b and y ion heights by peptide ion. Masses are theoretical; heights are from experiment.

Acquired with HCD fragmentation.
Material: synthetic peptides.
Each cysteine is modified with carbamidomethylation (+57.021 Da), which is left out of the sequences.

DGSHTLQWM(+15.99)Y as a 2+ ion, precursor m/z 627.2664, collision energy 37
173.056/7 <b2>;
182.081/29 <y1>;
329.117/32 <y2>;
370.172/5 <b7 2+>;
397.147/29 <b4>;
463.212/4 <b8 2+>;
498.194/65 <b5>;
515.196/5 <y3>;
611.278/48 <b6>;
739.337/100 <b7>;
925.416/22 <b8>

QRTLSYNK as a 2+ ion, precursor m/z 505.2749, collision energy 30
147.113/100 <y1>;
261.156/24 <y2>;
586.331/22 <b5>;
749.394/24 <b6>;
863.437/21 <b7>

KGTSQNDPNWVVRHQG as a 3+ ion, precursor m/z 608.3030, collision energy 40
186.124/20 <b2>;
204.098/19 <y2>;
287.171/5 <b3>;
341.157/21 <y3>;
366.170/5 <b7 2+>;
374.203/11 <b4>;
441.241/6 <y7 2+>;
497.258/41 <y4>;
498.262/13 <y8 2+>;
502.262/17 <b5>;
546.789/13 <y9 2+>;
596.326/100 <y5>;
616.305/15 <b6>;
695.395/93 <y6>;
731.332/73 <b7>;
881.474/42 <y7>;
942.428/33 <b9>;
995.517/16 <y8>;
1092.570/19 <y9>